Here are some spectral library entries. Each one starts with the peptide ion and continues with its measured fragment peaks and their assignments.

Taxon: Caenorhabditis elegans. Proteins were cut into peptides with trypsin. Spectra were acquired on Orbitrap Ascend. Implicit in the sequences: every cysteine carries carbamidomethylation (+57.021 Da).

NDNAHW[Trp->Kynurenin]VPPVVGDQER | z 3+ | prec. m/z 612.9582
1. (110.071,8%) (imm. H)
2. (143.480,6%)
3. (166.061,8%)
4. (175.119,7%) (y1+)
5. (212.139,8%)
6. (223.155,7%)
7. (234.123,12%)
8. (251.150,40%)
9. (294.182,7%) (VPP internal)
10. (352.171,6%) (y6++)
11. (371.649,5%) (b6++)
12. (380.192,13%)
13. (432.219,11%) (y3+)
14. (450.233,12%) (y8++)
15. (469.709,18%) (b8++)
16. (498.759,100%) (y9++)
17. (518.236,16%) (b9++)
18. (547.247,8%) (y4+)
19. (552.216,5%) (b5+)
20. (556.322,34%)
21. (567.769,10%) (b10++)
22. (569.241,7%)
23. (592.261,7%)
24. (595.346,8%)
25. (603.859,7%)
26. (604.268,48%) (y5+)
27. (608.103,6%)
28. (645.418,6%)
29. (703.337,46%) (y6+)
30. (742.290,24%) (b6+)
31. (802.406,14%) (y7+)
32. (813.364,8%) (a7+)
33. (824.337,10%) (b7-NH3+)
34. (841.358,58%) (b7+)
35. (845.535,20%)
36. (895.409,6%)
37. (899.457,42%) (y8+)
38. (974.577,61%)
39. (996.510,16%) (y9+)
40. (1134.535,6%) (b10+)
Probability correct: 0.90

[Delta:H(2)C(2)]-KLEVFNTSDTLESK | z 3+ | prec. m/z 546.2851
1. (120.081,69%) (imm. F)
2. (120.572,14%)
3. (129.102,15%) (y1-H2O+)
4. (147.113,9%) (y1+)
5. (155.118,13%) (b1+)
6. (234.145,45%) (y2+)
7. (272.172,29%)
8. (345.177,16%) (y3-H2O+)
9. (363.188,16%) (y3+)
10. (385.256,9%)
11. (397.244,16%) (b3+)
12. (420.734,19%) (b7-H2O++)
13. (429.740,13%) (b7++)
14. (464.250,10%) (b8-H2O++)
15. (476.271,21%) (y4+)
16. (479.286,13%) (b4-NH3+)
17. (488.732,13%) (y9-H2O++)
18. (496.313,63%) (b4+)
19. (528.604,12%)
20. (534.279,17%)
21. (534.609,36%)
22. (540.282,50%) (precursor-H2O+++)
23. (540.615,55%) (precursor-NH3+++)
24. (577.319,46%) (y5+)
25. (615.387,9%) (a5+)
26. (643.382,53%) (b5+)
27. (674.333,12%) (y6-H2O+)
28. (677.814,22%)
29. (692.346,100%) (y6+)
30. (740.397,19%) (b6-NH3+)
31. (757.424,37%) (b6+)
32. (761.369,10%) (y7-H2O+)
33. (762.868,15%)
34. (779.377,87%) (y7+)
35. (840.460,15%) (b7-H2O+)
36. (858.470,11%) (b7+)
37. (880.426,33%) (y8+)
38. (976.458,13%) (y9-H2O+)
39. (977.446,12%) (y9-NH3+)
40. (994.472,10%) (y9+)
Probability correct: 0.90